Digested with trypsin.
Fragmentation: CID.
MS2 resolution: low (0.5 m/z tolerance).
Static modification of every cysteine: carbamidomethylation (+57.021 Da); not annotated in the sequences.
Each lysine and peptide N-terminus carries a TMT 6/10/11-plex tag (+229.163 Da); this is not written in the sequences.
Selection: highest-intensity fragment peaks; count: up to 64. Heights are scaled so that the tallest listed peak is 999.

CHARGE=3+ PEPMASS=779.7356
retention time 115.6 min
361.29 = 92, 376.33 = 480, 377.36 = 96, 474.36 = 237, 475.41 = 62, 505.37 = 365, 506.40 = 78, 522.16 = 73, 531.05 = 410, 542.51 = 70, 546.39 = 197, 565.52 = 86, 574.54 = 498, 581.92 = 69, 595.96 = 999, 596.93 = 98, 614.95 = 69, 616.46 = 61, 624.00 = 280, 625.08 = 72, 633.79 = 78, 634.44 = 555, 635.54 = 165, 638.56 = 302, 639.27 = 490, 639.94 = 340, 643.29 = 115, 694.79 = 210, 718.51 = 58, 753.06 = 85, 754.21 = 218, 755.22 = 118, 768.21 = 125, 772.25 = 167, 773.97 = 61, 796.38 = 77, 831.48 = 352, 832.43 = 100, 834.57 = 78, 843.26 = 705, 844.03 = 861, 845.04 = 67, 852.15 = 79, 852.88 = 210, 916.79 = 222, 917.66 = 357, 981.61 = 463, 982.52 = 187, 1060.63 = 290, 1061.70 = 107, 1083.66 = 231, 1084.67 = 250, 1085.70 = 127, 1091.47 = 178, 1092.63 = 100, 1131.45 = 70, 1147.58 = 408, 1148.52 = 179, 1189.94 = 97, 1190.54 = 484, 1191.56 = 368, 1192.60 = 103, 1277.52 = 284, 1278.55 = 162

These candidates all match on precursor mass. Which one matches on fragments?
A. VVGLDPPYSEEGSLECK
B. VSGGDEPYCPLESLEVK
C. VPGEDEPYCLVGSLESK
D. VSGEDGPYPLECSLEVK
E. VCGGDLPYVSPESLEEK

Answer E: VCGGDLPYVSPESLEEK. The b and y ion matches total 2 for A, 3 for B, 4 for C, 4 for D and 16 for E.

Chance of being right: 99%
Identified fragments: 376.33 y1; 505.37 y2; 634.44 y3; 834.57 y5; 1060.63 y7; 531.05 y7++; 1147.58 y8; 574.54 y8++; 624.00 y9++; 754.21 y11++; 546.39 b3; 718.51 b5; 831.48 b6; 1091.47 b8; 1190.54 b9; 595.96 b9++; 639.27 b10++; 852.88 b14++; 981.61 b16++; 616.46 y3-H2O; 565.52 y8-H2O++; 614.95 y9-H2O++; 773.97 p-H2O+++; 377.36 y1 iso1; 506.40 y2 iso1; 635.54 y3 iso1; 832.43 b6 iso1; 1061.70 y7 iso1; 1092.63 b8 iso1; 1148.52 y8 iso1; 1191.56 b9 iso1